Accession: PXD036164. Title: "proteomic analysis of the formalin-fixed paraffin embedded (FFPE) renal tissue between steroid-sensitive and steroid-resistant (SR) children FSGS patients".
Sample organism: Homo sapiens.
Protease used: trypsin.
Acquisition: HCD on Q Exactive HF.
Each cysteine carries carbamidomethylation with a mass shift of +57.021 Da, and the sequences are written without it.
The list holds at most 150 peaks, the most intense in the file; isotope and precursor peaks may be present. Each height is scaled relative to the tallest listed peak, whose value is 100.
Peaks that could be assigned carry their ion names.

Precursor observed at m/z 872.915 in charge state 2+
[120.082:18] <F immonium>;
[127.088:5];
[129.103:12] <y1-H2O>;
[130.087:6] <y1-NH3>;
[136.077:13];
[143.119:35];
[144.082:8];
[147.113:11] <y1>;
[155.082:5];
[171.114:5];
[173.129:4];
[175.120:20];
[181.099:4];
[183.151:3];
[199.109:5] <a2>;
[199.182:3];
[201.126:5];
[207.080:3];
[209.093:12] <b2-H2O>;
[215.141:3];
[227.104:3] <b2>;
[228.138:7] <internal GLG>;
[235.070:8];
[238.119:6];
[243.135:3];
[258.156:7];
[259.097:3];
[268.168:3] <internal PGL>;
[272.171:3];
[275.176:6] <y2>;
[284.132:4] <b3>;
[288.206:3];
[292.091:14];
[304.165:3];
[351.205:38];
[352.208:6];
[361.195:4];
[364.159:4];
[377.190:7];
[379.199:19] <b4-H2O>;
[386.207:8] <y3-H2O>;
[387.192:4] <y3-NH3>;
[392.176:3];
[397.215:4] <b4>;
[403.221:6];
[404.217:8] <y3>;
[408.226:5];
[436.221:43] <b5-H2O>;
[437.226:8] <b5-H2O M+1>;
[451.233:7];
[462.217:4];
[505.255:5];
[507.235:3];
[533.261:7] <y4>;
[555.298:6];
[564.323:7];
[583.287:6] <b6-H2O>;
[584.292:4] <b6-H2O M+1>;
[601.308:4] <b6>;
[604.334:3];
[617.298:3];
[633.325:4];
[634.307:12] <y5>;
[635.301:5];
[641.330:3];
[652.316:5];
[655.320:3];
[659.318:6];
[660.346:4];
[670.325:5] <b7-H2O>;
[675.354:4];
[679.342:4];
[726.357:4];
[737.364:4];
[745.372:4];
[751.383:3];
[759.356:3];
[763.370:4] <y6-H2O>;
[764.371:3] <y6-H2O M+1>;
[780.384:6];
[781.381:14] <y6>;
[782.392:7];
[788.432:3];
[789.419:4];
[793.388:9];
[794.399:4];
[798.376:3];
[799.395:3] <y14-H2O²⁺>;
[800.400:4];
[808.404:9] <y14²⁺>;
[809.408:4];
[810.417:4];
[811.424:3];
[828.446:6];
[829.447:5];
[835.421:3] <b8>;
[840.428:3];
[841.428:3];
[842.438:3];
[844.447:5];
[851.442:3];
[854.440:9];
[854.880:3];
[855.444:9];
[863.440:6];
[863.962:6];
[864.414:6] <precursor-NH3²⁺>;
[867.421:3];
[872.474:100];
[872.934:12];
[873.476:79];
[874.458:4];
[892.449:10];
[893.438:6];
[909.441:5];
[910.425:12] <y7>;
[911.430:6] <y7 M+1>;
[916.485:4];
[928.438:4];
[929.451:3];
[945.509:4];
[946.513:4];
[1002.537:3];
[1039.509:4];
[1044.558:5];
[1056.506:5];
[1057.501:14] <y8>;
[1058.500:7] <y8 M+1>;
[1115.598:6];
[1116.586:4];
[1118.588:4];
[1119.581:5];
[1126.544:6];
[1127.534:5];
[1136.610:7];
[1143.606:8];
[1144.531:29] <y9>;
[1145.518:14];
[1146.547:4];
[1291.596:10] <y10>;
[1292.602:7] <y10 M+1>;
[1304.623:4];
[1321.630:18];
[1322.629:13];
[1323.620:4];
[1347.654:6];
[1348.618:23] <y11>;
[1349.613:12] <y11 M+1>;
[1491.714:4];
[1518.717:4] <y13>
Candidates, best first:
1. EPGLGFSFEFTEQ[Deamidated]QK | 80%
2. EPGLGFSFEFTEQQ[Deamidated]K | 15%
Source protein: Medium-chain specific acyl-CoA dehydrogenase, mitochondrial (ACADM, P11310); Residues: 32-46; Observed mass: 1743.815 Da